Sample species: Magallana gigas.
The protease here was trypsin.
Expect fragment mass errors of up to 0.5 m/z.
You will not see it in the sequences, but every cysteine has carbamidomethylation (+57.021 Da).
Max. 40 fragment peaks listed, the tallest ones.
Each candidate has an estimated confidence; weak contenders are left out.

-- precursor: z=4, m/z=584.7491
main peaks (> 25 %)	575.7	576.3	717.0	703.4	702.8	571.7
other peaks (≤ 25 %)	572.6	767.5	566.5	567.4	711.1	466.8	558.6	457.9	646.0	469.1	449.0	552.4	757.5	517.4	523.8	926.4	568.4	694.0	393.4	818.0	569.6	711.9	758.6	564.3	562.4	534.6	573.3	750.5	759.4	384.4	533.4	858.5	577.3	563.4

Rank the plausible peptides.
STFHNDTENEQEHSFQTER [very strong, 99%]

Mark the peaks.
y_6++	384.4
b_8++	466.8
y_11+++	469.1
y_8++	517.4
y_4	533.4
y_10++	646.0
y_11++	702.8
b_12++ or y_17+++	717.0
y_6 or y_12++	767.5
y_13++	818.0

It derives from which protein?
Uncharacterized protein (CGI_10027361, K1PZH2), residues 70 to 88; it is shared, with other genes numbering 1.

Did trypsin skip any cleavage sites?
No, none.